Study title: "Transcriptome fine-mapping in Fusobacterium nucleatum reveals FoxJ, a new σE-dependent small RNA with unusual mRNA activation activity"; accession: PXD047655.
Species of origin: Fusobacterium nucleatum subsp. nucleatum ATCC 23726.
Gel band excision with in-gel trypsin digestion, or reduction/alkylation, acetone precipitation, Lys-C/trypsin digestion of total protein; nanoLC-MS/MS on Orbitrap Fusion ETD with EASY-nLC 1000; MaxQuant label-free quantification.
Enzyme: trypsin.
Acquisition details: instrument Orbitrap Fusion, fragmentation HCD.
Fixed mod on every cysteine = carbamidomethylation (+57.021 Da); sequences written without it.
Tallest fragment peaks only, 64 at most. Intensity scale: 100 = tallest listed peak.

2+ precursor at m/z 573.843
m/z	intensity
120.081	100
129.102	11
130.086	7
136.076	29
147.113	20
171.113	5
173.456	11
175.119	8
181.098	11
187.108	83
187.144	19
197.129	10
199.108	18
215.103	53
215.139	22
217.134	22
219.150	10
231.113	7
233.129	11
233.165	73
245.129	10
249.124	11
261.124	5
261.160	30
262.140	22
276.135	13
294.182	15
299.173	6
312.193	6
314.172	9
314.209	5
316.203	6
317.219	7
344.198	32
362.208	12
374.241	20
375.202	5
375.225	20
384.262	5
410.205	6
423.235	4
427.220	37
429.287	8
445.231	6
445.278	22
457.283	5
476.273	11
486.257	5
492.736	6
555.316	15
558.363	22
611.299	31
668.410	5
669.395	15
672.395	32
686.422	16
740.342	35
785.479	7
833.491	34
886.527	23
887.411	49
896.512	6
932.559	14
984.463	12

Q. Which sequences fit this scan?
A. LFTLVPTIDK (very high, 99%)

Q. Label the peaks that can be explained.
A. [(147.113, "y1"), (262.140, "y2"), (375.225, "y3"), (476.273, "y4"), (672.395, "y6"), (785.479, "y7"), (886.527, "y8"), (261.160, "b2"), (362.208, "b3"), (129.102, "y1-H2O"), (130.086, "y1-NH3"), (555.316, "y5-H2O"), (344.198, "b3-H2O"), (457.283, "b4-H2O"), (233.165, "a2"), (294.182, "internal PTI-H2O"), (312.193, "internal PTI"), (314.209, "internal TLV"), (427.220, "internal PTID"), (120.081, "imm(F)")]
Likely also present: DVVFQLAGGIK (2+), giving b2 215.103, b3 314.172, y3 317.219, y4 374.241, y5 445.278, y6 558.363, y7 686.422, y8 833.491, y9 932.559